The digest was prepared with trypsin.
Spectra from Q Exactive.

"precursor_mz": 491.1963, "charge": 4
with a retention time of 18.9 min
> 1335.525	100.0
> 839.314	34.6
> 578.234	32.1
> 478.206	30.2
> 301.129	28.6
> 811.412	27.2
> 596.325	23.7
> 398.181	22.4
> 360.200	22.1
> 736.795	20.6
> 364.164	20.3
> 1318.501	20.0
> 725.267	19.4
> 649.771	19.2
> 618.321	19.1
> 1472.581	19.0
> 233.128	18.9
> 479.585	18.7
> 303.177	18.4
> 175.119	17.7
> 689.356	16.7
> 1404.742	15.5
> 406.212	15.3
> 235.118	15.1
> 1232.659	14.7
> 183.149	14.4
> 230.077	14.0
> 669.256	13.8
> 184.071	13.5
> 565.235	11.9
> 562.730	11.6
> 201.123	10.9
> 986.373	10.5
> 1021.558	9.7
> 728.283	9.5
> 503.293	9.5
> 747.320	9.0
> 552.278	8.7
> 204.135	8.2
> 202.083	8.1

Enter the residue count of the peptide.
It contains 16 residues.

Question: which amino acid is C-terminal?
Lysine, K.

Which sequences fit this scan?
NDPYHPDHFNC[Carbamidomethyl]SNC[Carbamidomethyl]GK
Match probability: 99%
Alternative assignments: none found

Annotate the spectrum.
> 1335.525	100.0 [y11]
> 839.314	34.6 [y7]
> 578.234	32.1 [y14^3]
> 478.206	30.2 [y4]
> 301.129	28.6 [internal YH]
> 811.412	27.2 [n/a]
> 596.325	23.7 [n/a]
> 398.181	22.4 [internal PYH]
> 360.200	22.1 [n/a]
> 736.795	20.6 [y12^2]
> 364.164	20.3 [y3]
> 1318.501	20.0 [y11-17]
> 725.267	19.4 [y6]
> 649.771	19.2 [n/a]
> 618.321	19.1 [n/a]
> 1472.581	19.0 [y12]
> 233.128	18.9 [n/a]
> 479.585	18.7 [n/a]
> 303.177	18.4 [n/a]
> 175.119	17.7 [n/a]
> 689.356	16.7 [n/a]
> 1404.742	15.5 [n/a]
> 406.212	15.3 [n/a]
> 235.118	15.1 [internal HP]
> 1232.659	14.7 [n/a]
> 183.149	14.4 [n/a]
> 230.077	14.0 [b2]
> 669.256	13.8 [n/a]
> 184.071	13.5 [n/a]
> 565.235	11.9 [y5]
> 562.730	11.6 [n/a]
> 201.123	10.9 [n/a]
> 986.373	10.5 [y8]
> 1021.558	9.7 [n/a]
> 728.283	9.5 [y12-17^2]
> 503.293	9.5 [n/a]
> 747.320	9.0 [internal PYHPDH]
> 552.278	8.7 [n/a]
> 204.135	8.2 [y2]
> 202.083	8.1 [a2]

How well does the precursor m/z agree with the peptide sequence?
Theoretical m/z = 491.1968, thus error = -1.0 ppm.

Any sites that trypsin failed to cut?
Missed sites: 0.

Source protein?
LIM domain-containing protein (lims1, A0A6P6QF95, Carassius auratus), residues 162 to 177; the same sequence is also encoded elsewhere (other genes: 2).